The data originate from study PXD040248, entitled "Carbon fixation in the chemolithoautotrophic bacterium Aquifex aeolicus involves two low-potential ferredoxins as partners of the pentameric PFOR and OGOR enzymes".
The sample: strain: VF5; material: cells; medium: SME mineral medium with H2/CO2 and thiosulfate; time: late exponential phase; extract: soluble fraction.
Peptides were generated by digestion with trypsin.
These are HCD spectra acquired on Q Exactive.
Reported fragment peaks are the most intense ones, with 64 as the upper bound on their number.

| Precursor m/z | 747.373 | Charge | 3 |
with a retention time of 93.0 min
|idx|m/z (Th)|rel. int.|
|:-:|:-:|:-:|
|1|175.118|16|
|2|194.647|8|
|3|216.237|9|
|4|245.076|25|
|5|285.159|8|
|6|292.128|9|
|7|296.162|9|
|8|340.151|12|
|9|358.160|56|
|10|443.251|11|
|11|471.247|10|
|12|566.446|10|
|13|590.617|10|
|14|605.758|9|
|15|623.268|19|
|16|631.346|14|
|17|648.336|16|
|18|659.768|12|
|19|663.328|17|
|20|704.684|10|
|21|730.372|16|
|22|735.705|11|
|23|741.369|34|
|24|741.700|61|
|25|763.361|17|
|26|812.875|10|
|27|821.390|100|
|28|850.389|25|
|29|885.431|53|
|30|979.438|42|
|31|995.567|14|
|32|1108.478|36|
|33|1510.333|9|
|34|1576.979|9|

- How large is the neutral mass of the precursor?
  Computed: 2239.097 Da. Method: (m/z − 1.00728) × 3.

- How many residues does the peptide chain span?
  Residues: 20.

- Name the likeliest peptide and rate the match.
  EDLIKPLVSHEESDSASLDR (99%)

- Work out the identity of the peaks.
  175.118 is y1; 648.336 is y6; 763.361 is y7; 850.389 is y8; 979.438 is y9; 1108.478 is y10; 623.268 is y11 2+; 821.390 is y15 2+; 885.431 is y16 2+; 245.076 is b2; 358.160 is b3; 471.247 is b4; 995.567 is b9; 631.346 is b11 2+; 812.875 is y15-NH3 2+; 340.151 is b3-H2O; 730.372 is b13-H2O 2+; 443.251 is a4; 741.369 is precursor-H2O 3+; 741.700 is precursor-NH3 3+

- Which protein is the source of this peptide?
  Glutamate synthase [NADPH] large chain (gltB, O67512), residues 256 to 275.

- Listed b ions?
  b2, b3, b4, b9 and b11.